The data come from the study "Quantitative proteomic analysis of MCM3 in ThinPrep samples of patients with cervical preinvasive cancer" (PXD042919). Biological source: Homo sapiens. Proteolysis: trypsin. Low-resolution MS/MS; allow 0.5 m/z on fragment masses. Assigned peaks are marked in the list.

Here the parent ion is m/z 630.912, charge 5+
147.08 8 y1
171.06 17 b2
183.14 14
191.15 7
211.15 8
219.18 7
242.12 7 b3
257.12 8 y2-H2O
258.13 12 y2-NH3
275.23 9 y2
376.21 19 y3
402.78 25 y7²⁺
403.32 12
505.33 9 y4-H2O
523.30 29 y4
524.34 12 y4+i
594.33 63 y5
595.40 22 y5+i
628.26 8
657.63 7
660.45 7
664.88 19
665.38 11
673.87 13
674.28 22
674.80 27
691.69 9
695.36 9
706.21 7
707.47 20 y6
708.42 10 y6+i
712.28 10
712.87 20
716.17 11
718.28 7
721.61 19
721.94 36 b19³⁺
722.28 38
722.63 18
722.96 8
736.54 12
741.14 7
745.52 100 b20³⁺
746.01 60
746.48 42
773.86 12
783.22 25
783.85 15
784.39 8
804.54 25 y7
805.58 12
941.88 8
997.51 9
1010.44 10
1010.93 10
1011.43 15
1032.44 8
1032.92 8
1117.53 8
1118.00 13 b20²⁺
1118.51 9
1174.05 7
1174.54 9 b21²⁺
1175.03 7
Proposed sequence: VAAEDWKKGETFSC[+57.0215]MVGHEALPLAFTQK
Match probability: 99%
PTMs: carbamidomethylation on C14
Elemental formula: C141H216N36O42S2
Calculated mass: 3149.5314 Da
Explained intensity: 43%